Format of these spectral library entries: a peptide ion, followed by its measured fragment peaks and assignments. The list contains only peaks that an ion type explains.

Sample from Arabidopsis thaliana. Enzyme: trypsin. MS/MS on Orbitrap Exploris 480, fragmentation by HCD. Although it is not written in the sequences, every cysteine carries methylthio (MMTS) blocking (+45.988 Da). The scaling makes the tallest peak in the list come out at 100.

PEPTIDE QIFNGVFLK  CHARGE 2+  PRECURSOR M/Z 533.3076
120.081(100) = imm. F
129.103(26) = y1-H2O
130.087(18) = y1-NH3
147.113(42) = y1
214.156(47) = a2
224.140(12) = b2-H2O
233.166(7) = int IF-CO
242.150(7) = b2
242.187(6) = y2-H2O
260.197(16) = y2
261.161(3) = int IF
262.120(8) = int FN
271.141(8) = int NGV
304.167(10) = int GVF
319.141(7) = int FNG
371.209(4) = b3-H2O
404.227(4) = y7-NH3²⁺
407.267(30) = y3
418.211(9) = int FNGV
506.334(4) = y4
524.304(28) = p-H2O²⁺
542.274(13) = b5-H2O
543.259(7) = b5-NH3
563.357(24) = y5
641.343(23) = b6-H2O
660.372(7) = y6-NH3
677.401(28) = y6
788.411(21) = b7-H2O
807.442(5) = y7-NH3
824.469(45) = y7
901.494(4) = b8-H2O
937.553(4) = y8
Probability correct: 99%

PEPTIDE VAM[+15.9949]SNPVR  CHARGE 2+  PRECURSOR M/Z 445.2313
143.118(54) = a2
171.113(36) = b2
175.119(19) = y1
197.129(2) = int PV
207.081(4) = int M[+15.9949]S-CO
219.080(13) = int AM[+15.9949]
235.075(4) = int M[+15.9949]S
254.151(4) = b3-CH4SO
274.188(2) = y2
277.657(2) = y5-H2O²⁺
288.103(2) = int AM[+15.9949]S-H2O
306.113(3) = int AM[+15.9949]S
318.149(4) = b3
328.180(14) = y6-CH4SO²⁺
331.108(2) = int M[+15.9949]SN-H2O
349.119(3) = int M[+15.9949]SN
351.173(7) = y6-H2O²⁺
351.666(7) = y6-NH3²⁺
353.231(2) = y3-H2O
354.214(9) = y3-NH3
360.180(15) = y6²⁺
363.699(18) = y7-CH4SO²⁺
371.241(42) = y3
386.693(3) = y7-H2O²⁺
395.698(8) = y7²⁺
413.233(5) = p-CH4SO²⁺
468.256(3) = y4-NH3
485.283(22) = y4
554.305(6) = y5-H2O
572.316(100) = y5
655.353(60) = y6-CH4SO
701.337(2) = y6-H2O
719.352(59) = y6
726.391(45) = y7-CH4SO
790.389(38) = y7
Probability correct: 99%

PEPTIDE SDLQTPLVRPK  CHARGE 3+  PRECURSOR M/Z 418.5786
129.103(19) = y1-H2O
130.086(4) = y1-NH3
147.113(9) = y1
171.113(5) = int TP-CO
175.072(27) = a2
183.150(9) = int PL-CO
199.108(2) = int TP
201.124(17) = int DL-CO
202.118(6) = int QT-CO
203.067(28) = b2
211.144(5) = int PL
212.104(10) = int QT-H2O
214.155(2) = int LQ-CO
229.119(4) = int DL
230.114(8) = int QT
242.150(23) = int LQ
244.166(6) = y2
256.178(3) = int VR
298.141(3) = b3-H2O
306.714(2) = y5²⁺
316.151(7) = b3
343.198(5) = int LQT
355.240(46) = y6²⁺
357.178(3) = int DLQ
383.241(2) = y3-NH3
396.761(6) = y7-H2O²⁺
400.267(13) = y3
405.764(13) = y7²⁺
460.788(10) = y8-H2O²⁺
461.281(14) = y8-NH3²⁺
466.315(6) = int PLVR
499.336(38) = y4
527.247(2) = b5-H2O
545.258(2) = b5
574.844(2) = y10-H2O²⁺
612.420(32) = y5
692.450(5) = y6-NH3
709.473(100) = y6
810.521(30) = y7
921.555(5) = y8-NH3
938.583(2) = y8
Probability correct: 99%

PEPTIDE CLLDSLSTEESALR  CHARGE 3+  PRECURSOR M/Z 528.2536
158.092(22) = y1-NH3
175.120(66) = y1
235.094(100) = a2
263.090(30) = b2
359.242(22) = y3
446.275(68) = y4
575.315(71) = y5
704.358(62) = y6
805.407(27) = y7
892.443(30) = y8
Probability correct: 99%